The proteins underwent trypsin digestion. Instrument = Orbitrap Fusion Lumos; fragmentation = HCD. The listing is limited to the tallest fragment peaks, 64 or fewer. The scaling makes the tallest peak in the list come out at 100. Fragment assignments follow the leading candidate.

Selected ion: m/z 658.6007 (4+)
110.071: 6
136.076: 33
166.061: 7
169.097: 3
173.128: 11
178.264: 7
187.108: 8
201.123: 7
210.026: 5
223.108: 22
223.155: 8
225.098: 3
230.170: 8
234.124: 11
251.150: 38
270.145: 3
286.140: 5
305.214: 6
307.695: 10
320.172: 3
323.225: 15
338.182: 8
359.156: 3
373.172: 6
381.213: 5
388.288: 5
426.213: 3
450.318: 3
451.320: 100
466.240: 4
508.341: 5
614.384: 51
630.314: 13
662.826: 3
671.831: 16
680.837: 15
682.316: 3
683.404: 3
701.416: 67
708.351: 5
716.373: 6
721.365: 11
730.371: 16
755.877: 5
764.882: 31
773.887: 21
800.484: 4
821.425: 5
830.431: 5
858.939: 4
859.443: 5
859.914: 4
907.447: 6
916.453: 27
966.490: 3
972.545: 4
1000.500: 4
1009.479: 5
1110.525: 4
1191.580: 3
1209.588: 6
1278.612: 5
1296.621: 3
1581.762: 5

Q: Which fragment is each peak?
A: y1 +K(+304.21) = 451.320, y2 +Y = 614.384, y2^2+ = 307.695, y3 +S = 701.416, y4 +V = 800.484, b10^2+ = 630.314, b11^2+ +T = 680.837, b12^2+ +V = 730.371, b13^2+ +S = 773.887, b14^2+ +I = 830.431, b15^2+ +G = 858.939, b16^2+ +D = 916.453, y3-18 = 683.404, b11-18^2+ = 671.831, b12-18^2+ = 721.365, b13-18^2+ = 764.882, b14-18^2+ = 821.425, b16-18^2+ = 907.447, b18-18^2+ = 1000.500, int VS-18 = 169.097, int TV-28 = 173.128, int VS = 187.108, int TV = 201.123, int HS = 225.098, int IGD = 286.140, int GDVS = 359.156, int SIGD = 373.172, immonium H = 110.071, immonium Y = 136.076, whole tag = 305.214, b15^2+ M+1 = 859.443

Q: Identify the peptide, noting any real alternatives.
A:
1) (+304.21)-LHSGATDSGETVSIGDVSYK(+304.21) (99%)

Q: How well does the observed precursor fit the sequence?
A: The theoretical value, m/z 658.5994, yields a relative error of +2.0 ppm.

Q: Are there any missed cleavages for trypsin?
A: Zero.

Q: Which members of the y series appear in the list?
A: y1, y2, y3 and y4.

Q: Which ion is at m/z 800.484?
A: Ion y4 is the peak at m/z 800.484: the last 4 residues (VSYK), charge 1+.